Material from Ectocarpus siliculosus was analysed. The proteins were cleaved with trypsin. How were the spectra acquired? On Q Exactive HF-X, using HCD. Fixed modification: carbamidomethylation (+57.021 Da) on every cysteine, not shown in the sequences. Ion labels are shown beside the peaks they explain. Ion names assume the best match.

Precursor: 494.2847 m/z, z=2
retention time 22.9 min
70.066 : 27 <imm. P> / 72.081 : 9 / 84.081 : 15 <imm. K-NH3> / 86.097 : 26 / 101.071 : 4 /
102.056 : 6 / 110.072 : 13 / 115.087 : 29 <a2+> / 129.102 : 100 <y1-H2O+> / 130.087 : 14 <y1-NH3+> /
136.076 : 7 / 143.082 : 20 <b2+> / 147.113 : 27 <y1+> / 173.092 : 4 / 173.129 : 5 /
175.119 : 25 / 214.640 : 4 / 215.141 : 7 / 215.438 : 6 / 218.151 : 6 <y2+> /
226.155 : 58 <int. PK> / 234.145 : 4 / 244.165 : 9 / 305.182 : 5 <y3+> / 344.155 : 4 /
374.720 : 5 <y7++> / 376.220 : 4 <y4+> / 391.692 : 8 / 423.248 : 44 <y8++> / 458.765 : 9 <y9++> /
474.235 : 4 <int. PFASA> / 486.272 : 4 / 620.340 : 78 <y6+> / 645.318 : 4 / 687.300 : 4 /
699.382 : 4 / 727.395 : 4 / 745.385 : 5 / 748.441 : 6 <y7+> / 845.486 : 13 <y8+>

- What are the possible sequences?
  AAPKPFASAK
Est. probability: 99%
Alternatives: none close